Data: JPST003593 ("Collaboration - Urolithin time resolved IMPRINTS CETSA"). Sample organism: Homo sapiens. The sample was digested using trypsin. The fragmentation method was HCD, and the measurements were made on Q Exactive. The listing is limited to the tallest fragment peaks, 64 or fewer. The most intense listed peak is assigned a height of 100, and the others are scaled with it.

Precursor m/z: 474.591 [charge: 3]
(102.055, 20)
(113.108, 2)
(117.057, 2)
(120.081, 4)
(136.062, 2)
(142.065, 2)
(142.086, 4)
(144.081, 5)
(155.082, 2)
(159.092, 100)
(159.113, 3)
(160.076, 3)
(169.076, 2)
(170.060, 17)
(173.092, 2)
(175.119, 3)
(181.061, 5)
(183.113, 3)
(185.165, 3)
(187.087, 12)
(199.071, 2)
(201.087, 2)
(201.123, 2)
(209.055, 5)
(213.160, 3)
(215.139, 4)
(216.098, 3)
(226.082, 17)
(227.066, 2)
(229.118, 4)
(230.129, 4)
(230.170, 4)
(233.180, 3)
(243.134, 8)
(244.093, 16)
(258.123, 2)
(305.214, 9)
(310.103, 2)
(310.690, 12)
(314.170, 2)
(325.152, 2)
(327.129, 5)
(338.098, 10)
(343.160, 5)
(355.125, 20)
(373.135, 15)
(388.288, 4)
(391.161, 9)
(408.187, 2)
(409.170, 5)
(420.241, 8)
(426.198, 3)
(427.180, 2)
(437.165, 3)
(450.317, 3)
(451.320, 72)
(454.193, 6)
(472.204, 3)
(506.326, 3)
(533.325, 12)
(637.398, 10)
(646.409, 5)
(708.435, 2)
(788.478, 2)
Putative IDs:
  ENEVLEAWK[+304.2071] | 0.99
Chemical formula: C58[13C]7H101N13[15N]2O20
Theoretical neutral mass: 1420.7523 Da
Matched intensity: 68%
Cleavages seen: 6 of 8
Species: Homo sapiens
Observed mass: 1420.751 Da
Identified fragments: y1 451.320 | y2 637.398 | y3 708.435 | b2 244.093 | b3 373.135 | b4 472.204 | y2-NH3++ 310.690 | b2-H2O 226.082 | b2-NH3 227.066 | b3-H2O 355.125 | b4-H2O 454.193 | a1 102.055 | a2 216.098 | EA-CO internal 173.092 | VL-CO internal 185.165 | EA internal 201.087 | EV-CO internal 201.123 | VL internal 213.160 | LE-CO internal 215.139 | EV internal 229.118 | AW-CO internal 230.129 | LE internal 243.134 | AW internal 258.123 | LEA internal 314.170 | NEV-H2O internal 325.152 | NEV internal 343.160 | Imm-W 159.092 | tag ion 305.214